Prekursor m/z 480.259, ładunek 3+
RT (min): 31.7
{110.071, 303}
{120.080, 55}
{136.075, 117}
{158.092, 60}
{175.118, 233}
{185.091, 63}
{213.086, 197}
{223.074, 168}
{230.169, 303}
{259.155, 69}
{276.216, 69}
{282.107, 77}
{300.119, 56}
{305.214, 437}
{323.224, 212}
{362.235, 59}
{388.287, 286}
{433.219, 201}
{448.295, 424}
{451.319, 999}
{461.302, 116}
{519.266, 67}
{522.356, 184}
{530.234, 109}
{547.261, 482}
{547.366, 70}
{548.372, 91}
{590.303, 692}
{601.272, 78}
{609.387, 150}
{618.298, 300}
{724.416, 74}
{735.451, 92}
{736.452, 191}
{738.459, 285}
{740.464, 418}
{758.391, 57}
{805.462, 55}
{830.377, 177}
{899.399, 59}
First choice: RFENAPDSAK[+304.2071] (near certain, 99%)
Monoisotopic mass: 1437.7537 Da
Matched intensity: 52%
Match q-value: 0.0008
From protein: ELKS/Rab6-interacting/CAST family member 1 (Erc1, Q99MI1)
Organism: Mus musculus
Observed mass: 1437.755 Da
Residues whose order the peaks leave open: R1-E3
Explained peaks: y1 +K[+304.2071] at 451.319, y2 +A at 522.356, y3 +S at 609.387, y4 +D at 724.416, b3 +RFE at 433.219, b4 +N at 547.261, b5 +A at 618.298, b7 +PD at 830.377, b4-NH3 at 530.234, b5-NH3 at 601.272, b8-H2O at 899.399, a4 at 519.266, a5 at 590.303, int PDS-H2O at 282.107, int PDS at 300.119, imm(F) at 120.080, tag ion at 305.214

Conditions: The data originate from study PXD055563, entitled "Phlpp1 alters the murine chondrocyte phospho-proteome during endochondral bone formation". Sample: Mus musculus. Experimental condition: material: chondrocytes; extract: total protein (unenriched); fraction: 12. Proteolysis was carried out with trypsin. Data were collected on Orbitrap Fusion Lumos.